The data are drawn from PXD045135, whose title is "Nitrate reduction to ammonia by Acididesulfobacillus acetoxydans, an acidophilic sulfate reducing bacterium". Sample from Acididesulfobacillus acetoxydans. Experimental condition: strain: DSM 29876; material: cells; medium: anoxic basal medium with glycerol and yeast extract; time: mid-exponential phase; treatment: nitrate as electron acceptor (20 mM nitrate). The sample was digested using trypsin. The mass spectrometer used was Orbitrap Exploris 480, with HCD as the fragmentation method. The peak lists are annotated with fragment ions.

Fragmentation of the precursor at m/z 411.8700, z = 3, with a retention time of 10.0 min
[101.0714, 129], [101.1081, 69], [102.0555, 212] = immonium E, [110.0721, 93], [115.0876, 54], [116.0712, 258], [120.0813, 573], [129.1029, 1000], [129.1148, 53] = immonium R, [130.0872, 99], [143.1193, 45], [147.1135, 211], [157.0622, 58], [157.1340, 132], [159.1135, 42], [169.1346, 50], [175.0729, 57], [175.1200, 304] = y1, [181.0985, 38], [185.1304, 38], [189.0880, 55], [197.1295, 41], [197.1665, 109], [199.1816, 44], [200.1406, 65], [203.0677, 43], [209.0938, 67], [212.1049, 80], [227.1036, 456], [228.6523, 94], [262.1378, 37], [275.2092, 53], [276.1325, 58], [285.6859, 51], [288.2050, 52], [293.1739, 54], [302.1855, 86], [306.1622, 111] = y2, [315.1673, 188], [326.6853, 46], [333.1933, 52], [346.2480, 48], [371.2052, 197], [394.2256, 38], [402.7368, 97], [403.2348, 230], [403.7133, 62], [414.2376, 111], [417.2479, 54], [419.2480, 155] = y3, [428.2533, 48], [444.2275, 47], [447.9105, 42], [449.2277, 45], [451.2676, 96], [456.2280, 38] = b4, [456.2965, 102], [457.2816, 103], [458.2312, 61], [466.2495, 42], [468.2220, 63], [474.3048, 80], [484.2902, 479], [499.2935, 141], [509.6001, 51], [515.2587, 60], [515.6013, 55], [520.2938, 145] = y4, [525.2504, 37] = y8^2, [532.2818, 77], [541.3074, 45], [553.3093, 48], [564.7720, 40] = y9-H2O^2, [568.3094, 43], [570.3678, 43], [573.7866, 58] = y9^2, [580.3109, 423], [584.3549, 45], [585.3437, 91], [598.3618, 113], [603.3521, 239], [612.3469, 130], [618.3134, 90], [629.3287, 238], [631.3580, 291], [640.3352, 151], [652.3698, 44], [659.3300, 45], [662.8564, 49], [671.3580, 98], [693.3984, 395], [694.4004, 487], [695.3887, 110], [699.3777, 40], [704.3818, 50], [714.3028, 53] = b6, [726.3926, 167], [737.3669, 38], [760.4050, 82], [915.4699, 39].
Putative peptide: SPRDEETLMR (high)
Molecular formula: C49H84N16O19S
Monoisotopic mass: 1232.5819 Da
Error: +5.0 ppm
Intensity explained: 10%
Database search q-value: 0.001
Protein's organism: Acididesulfobacillus acetoxydans
Observed mass: 1232.588 Da
Order not fixed by the main ion series: R3-D4
Likely interfering peptide: VRDLFEQAKK, 3+, precursor 411.91. Ions: y1 147.1135, y2 275.2092, y3 346.2480, b3 371.2052, y4 474.3048, b4 484.2902, y5 603.3521, b5 631.3580, b6 760.4050